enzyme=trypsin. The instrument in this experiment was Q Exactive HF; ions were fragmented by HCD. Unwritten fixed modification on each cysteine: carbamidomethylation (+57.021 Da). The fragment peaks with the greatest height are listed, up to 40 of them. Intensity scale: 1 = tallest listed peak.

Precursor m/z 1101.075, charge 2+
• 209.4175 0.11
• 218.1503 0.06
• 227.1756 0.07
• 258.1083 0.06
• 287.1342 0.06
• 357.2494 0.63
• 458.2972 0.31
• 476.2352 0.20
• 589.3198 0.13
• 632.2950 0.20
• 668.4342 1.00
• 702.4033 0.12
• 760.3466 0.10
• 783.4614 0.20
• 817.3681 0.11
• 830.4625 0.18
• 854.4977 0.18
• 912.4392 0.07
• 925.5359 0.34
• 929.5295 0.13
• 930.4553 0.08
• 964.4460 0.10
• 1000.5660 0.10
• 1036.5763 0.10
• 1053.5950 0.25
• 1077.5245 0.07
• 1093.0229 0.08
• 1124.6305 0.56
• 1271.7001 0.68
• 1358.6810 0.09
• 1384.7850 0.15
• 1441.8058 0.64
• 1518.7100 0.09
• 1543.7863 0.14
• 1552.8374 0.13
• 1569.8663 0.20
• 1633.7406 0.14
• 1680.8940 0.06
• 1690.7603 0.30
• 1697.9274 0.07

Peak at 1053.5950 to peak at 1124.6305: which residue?
The residue matching the gap of 71.0355 is alanine (A), residue mass 71.0371.

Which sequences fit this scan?
VTSSEQQGLFAQAADPITPLK (prob. 0.99)

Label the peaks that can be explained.
internal EQ 258.11
y3 357.25
y4 458.30
b6 632.30
y6 668.43
b7 760.35
y7 783.46
b8 817.37
y8 854.50
b9-H2O 912.44
y9 925.54
b9 930.46
y10-NH3 1036.58
y10 1053.60
b10 1077.52
y11 1124.63
y12 1271.70
y13 1384.79
y14 1441.81
y15-NH3 1552.84
y15 1569.87
y16-NH3 1680.89
y16 1697.93

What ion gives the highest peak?
The ion at m/z 668.4342 is y6, corresponding to the last 6 residues (PITPLK), charge 1+.